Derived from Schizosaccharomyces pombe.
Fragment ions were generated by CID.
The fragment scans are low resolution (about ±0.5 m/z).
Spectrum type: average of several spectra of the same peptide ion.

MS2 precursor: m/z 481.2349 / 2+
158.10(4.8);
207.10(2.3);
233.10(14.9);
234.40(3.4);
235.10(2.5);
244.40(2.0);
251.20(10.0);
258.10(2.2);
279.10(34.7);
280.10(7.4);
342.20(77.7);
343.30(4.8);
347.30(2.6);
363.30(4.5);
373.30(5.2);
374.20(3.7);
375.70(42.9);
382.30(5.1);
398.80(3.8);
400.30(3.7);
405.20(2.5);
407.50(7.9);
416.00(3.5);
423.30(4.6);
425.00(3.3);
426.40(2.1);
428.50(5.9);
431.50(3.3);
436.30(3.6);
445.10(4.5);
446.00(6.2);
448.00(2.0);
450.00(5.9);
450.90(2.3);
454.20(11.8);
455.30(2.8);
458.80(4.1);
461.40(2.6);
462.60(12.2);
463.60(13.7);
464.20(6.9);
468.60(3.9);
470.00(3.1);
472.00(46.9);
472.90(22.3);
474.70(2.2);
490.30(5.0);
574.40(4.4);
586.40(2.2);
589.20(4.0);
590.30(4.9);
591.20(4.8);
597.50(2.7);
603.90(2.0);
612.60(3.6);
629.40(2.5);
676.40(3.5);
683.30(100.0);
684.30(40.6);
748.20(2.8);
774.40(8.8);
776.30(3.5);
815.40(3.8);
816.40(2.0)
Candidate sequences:
1. YDPVNPEK - good, 95%
PTMs: none | Chemical formula: C43H64N10O15 | Calculated monoisotopic mass: 960.4553 Da | Taxon: Schizosaccharomyces pombe
Assignments: a2 = 251.20; y2-H2O = 258.10; b2 = 279.10; y6²⁺ = 342.20; y3 = 373.30; parent-H2O²⁺ = 472.00; y5 = 586.40; b5 = 589.20; y6 = 683.30; y6 isotope = 684.30; b7 = 815.40; b7 isotope = 816.40